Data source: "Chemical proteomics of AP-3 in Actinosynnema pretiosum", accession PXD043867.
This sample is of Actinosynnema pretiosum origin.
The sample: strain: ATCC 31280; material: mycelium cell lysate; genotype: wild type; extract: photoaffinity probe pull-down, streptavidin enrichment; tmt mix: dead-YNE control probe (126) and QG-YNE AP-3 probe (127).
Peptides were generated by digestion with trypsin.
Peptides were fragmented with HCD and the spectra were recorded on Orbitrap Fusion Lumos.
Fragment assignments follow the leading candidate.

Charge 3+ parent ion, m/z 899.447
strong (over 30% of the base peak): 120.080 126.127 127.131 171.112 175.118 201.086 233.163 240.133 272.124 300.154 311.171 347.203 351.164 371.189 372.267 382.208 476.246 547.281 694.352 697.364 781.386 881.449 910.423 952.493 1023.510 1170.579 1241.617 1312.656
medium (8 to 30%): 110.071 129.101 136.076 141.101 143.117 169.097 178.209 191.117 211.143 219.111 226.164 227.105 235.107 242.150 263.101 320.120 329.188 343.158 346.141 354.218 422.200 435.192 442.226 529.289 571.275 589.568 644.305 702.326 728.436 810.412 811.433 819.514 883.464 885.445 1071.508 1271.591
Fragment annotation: 120.080 = Imm-F | 141.101 = PA-CO internal | 143.117 = a2 | 169.097 = PA internal | 171.112 = b2 | 175.118 = y1 | 191.117 = AF-CO internal | 201.086 = AE internal | 219.111 = AF internal | 235.107 = SF internal | 240.133 = PAA internal | 242.150 = GLA internal | 263.101 = FD internal | 272.124 = AEA internal | 300.154 = b3 | 311.171 = PAAA internal | 329.188 = y3-H2O | 347.203 = y3 | 371.189 = b4 | 382.208 = PAAAA internal | 442.226 = b5 | 476.246 = y4 | 547.281 = y5 | 571.275 = b6 | 694.352 = y6 | 781.386 = y7 | 810.412 = b9 | 881.449 = b10 | 910.423 = y8 | 1023.510 = y9 | 1170.579 = y10 | 1241.617 = y11 | 1271.591 = b14 | 1312.656 = y12
Peptide matches:
1. VAEAAEPAAAAFDGLAAFLESFAETAR 0.99
Mods: none; Formula: C121H182N30O40; Theoretical neutral mass: 2695.3130 Da; Share of listed intensity explained: 67%; Protein match: DUF885 domain-containing protein (KCV87_29570, A0AA45R363); Precursor neutral mass: 2695.319 Da